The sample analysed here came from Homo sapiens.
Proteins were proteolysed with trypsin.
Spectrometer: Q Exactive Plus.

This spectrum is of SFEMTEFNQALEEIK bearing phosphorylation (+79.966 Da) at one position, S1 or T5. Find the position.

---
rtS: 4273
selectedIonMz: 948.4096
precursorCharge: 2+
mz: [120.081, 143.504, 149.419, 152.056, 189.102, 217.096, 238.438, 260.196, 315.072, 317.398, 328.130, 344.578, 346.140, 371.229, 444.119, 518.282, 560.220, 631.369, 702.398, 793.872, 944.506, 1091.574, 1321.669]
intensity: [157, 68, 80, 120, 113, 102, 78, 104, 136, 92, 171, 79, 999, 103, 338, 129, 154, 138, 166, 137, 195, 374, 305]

S[+79.9663]FEMTEFNQALEEIK, with S1 as the site. Checked against b2 at 315.072, b3 at 444.119 and y11 at 1321.669: S1 fits, no fit for T5.

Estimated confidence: 99%
Peak identities: 346.140 (b3-98); 1091.574 (y9); 444.119 (b3); 1321.669 (y11); 944.506 (y8); 702.398 (y6); 120.081 (imm(F)); 631.369 (y5); 315.072 (b2); 518.282 (y4); 260.196 (y2); 371.229 (y3-18); 217.096 (b2-98)